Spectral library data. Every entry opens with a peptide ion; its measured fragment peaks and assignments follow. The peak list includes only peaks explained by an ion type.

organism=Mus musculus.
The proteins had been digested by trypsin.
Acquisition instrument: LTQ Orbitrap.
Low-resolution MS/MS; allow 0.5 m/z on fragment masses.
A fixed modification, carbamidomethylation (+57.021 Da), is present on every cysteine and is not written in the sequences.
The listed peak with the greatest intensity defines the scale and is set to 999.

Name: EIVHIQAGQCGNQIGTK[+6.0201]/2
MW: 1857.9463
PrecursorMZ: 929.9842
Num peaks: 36
311.23 131 y3
424.14 100 y4
461.29 206 b4-18
479.29 180 b4
564.35 85 a5
574.24 197 b5-18
592.34 307 b5
702.24 244 b6-18
718.18 72 b13^2+
720.22 156 b6
723.32 123 y7
759.23 999 y14^2+
773.33 293 b7-18
791.30 285 b7
808.99 330 y15^2+
848.21 126 b8
853.78 79 b16^2+
883.25 244 y8
920.94 950 prec-18^2+
958.38 104 b9-18
976.33 153 b9
994.35 56 y9-17
1011.38 55 y9
1068.25 752 y10
1136.33 68 b10
1139.33 743 y11
1249.52 208 y12-18
1250.50 560 y12-17
1267.47 649 y12
1268.56 71 y12 isotope
1289.32 55 b12-18
1380.65 550 y13
1417.50 135 b13-18
1435.56 137 b13
1530.58 219 b14-18
1548.61 351 b14
Match confidence: very strong, 99%

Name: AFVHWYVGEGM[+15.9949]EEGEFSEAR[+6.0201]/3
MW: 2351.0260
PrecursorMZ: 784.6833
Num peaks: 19
381.36 255 y3
468.46 731 y4
615.44 999 y5
647.53 221 b11^2+
725.58 564 y13^2+
744.56 185 y6
767.45 889 b13-18^2+
801.53 939 y7
869.43 515 b15^2+
903.43 729 b7
904.58 220 b7 isotope
930.54 669 y8
934.00 264 b16-18^2+
940.63 269 y16-18^2+
943.06 612 b16^2+
986.65 664 b17^2+
1059.64 365 y9
1089.58 556 b9
1293.76 270 b11
Match confidence: strong, 95%

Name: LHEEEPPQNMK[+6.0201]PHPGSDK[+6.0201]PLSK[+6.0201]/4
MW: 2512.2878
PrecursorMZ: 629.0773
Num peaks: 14
251.19 341 b2
380.30 153 b3
470.88 999 y9^2+
509.30 74 b4
584.42 161 y5
638.27 294 b5
639.39 72 b5 isotope
712.35 184 y19^3+
754.98 892 y20^3+
777.63 162 y14^2+
787.36 496 b13^2+
889.98 59 y16^2+
938.52 158 y17^2+
940.52 91 y9
Match confidence: very strong, 99%